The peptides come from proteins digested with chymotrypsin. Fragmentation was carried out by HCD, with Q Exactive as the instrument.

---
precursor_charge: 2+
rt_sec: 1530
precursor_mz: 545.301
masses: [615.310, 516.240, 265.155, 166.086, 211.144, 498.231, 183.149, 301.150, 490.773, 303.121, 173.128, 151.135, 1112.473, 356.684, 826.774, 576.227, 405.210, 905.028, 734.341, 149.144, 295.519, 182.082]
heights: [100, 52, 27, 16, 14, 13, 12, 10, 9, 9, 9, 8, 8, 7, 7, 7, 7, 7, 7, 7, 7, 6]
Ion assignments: {"y_1": 166.086, "int. PI-CO": 183.149, "int. PI": 211.144, "y_2": 265.155, "b_3": 301.150, "b_5-H2O": 498.231, "b_5": 516.240, "b_6": 615.310}
Match: [Carbamidomethyl]-VGSSQVPIVF [likely]